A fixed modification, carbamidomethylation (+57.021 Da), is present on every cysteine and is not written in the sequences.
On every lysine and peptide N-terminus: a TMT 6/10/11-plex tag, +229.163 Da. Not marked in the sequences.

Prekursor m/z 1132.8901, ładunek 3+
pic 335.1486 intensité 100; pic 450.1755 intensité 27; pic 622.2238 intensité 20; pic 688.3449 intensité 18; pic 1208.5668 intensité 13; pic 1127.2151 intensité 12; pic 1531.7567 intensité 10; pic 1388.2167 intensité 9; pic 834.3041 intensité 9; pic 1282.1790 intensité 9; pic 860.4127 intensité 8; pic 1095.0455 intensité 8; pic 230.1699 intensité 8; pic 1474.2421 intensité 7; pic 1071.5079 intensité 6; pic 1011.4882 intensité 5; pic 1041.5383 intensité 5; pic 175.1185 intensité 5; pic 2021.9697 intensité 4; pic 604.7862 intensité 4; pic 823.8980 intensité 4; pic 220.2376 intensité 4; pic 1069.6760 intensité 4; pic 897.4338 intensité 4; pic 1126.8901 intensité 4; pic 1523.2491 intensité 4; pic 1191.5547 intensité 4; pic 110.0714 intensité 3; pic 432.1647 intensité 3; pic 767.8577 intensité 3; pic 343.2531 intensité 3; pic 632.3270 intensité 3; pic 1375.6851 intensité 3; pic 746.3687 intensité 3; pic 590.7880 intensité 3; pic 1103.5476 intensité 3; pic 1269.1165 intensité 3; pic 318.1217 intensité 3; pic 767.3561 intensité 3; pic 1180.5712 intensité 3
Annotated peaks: [(175.1185, "y1 +R"), (335.1486, "y2 +C"), (450.1755, "y3 +N[Deamidated]"), (622.2238, "y5 +GD"), (834.3041, "y7 +PD"), (1191.5547, "y8 +K"), (1375.6851, "y10 +AI"), (688.3449, "y10++"), (1095.0455, "y17++"), (1269.1165, "y20++ +PNH"), (343.2531, "b1 +L"), (632.3270, "b3 +CE"), (746.3687, "b4 +N"), (860.4127, "b5 +N"), (1071.5079, "b7 +PN"), (1208.5668, "b8 +H"), (604.7862, "b8++"), (767.3561, "b11++ +PNN"), (823.8980, "b12++ +I"), (897.4338, "b13++ +F"), (2021.9697, "b15 +ID"), (1011.4882, "b15++"), (1103.5476, "b17++ +AI"), (1282.1790, "b18++ +K"), (1388.2167, "b20++ +PD"), (1474.2421, "b22++ +GD"), (1531.7567, "b23++ +N[Deamidated]"), (318.1217, "y2-NH3"), (432.1647, "y3-H2O"), (1523.2491, "b23-NH3++"), (1180.5712, "a8"), (1126.8901, "parent-H2O+++"), (1127.2151, "parent-NH3+++"), (110.0714, "imm H"), (230.1699, "cleaved tag"), (767.8577, "b11++ isotope")]
Top candidate: LCENNPNHPNNIFIDAIKPDGDN[Deamidated]CR - almost certain
Calculated monoisotopic mass: 3395.6393 Da
Error: +2.7 ppm
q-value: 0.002
From protein: Adenylate kinase (adk, A0A6P1ZIH6)

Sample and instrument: Taxon: Oceanidesulfovibrio marinus. Experimental condition: run type: fraction series; strain: CS1; material: cells. Digestion enzyme: trypsin. The instrument was Q Exactive Plus, and the fragmentation method was HCD.